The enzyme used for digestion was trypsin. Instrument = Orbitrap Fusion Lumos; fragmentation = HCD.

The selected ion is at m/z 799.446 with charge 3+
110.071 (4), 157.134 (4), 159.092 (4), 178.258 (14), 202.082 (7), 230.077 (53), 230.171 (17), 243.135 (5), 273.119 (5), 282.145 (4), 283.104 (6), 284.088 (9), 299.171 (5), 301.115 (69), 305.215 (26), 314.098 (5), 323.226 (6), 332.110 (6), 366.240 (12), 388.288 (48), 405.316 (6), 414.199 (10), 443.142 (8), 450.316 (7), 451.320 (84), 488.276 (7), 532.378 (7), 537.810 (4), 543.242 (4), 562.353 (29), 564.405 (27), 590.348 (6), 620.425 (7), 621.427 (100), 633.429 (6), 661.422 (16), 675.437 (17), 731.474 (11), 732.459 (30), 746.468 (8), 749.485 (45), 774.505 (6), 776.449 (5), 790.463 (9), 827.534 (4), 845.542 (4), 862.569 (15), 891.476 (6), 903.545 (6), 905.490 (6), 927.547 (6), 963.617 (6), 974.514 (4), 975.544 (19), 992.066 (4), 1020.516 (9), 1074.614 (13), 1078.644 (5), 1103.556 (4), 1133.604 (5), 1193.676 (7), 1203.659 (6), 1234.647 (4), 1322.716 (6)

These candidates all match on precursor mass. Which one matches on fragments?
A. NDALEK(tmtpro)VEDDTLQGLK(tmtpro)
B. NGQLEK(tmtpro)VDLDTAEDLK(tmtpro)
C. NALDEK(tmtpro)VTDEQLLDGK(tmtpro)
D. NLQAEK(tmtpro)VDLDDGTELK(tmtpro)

A (NDALEK(tmtpro)VEDDTLQGLK(tmtpro)). Compare the matched b and y ions: 20 for A, 2 for B, 11 for C and 2 for D.

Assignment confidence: 99%
Assigned peaks: 202.082 a(2), 230.077 b(2), 243.135 internal-LE, 273.119 a(3), 283.104 b(3)-H2O, 284.088 b(3)-NH3, 299.171 internal-LQG, 301.115 b(3), 305.215 intact tag, 314.098 internal-DDT-H2O, 332.110 internal-DDT, 414.199 b(4), 451.320 y(1), 488.276 b(6)(2+), 532.378 internal-K(tmtpro)V, 537.810 b(7)(2+), 543.242 b(5), 562.353 internal-EK(tmtpro), 564.405 y(2), 621.427 y(3), 661.422 internal-EK(tmtpro)V, 675.437 internal-LEK(tmtpro), 731.474 y(4)-H2O, 732.459 y(4)-NH3, 749.485 y(4), 774.505 internal-LEK(tmtpro)V, 776.449 internal-K(tmtpro)VED, 790.463 internal-EK(tmtpro)VE, 845.542 y(5)-NH3, 862.569 y(5), 927.547 y(11)(2+), 963.617 y(6), 975.544 b(6), 992.066 y(12)(2+), 1074.614 b(7), 1078.644 y(7), 1193.676 y(8), 1203.659 b(8), 1322.716 y(9)